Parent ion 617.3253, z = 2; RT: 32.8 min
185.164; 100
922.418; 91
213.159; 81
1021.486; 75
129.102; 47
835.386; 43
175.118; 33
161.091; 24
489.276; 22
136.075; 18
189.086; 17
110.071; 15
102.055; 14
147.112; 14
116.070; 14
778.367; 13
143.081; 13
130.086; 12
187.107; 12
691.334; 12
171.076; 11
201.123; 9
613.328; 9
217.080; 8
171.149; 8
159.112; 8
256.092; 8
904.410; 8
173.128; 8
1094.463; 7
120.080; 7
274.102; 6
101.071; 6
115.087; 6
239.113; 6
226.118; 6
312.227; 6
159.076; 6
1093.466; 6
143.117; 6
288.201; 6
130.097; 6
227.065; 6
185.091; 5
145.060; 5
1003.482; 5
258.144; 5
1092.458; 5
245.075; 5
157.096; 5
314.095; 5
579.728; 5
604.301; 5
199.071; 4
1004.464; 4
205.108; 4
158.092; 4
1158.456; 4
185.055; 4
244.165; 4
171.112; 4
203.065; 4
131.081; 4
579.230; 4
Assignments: 145.060 int SG; 158.092 y1-NH3; 159.112 int VS-CO; 173.128 int SI-CO; 175.118 y1; 185.055 int SD-H2O; 185.164 a2; 187.107 int VS; 201.123 int SI; 203.065 int SD; 213.159 b2; 288.201 y2; 312.227 b3; 489.276 y4; 604.301 y5; 691.334 y6; 778.367 y7; 835.386 y8; 904.410 y9-H2O; 922.418 y9; 1003.482 y10-H2O; 1004.464 y10-NH3; 1021.486 y10
Call: LVVSGSSDNSIR
P(correct): 0.99
Could also be: none in contention
Mods: none
Share of listed intensity explained: 60%
Cleavages seen: 9 of 11
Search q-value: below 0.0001
Protein match: Supernumerary limbs, isoform B (slmb, A0A0B4KHK1)
Taxon: Drosophila melanogaster
Observed mass: 1232.636 Da

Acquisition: Derived from Drosophila melanogaster. Peptides were produced with trypsin as the protease. The peptide ions were fragmented by HCD; the mass spectrometer was Q Exactive.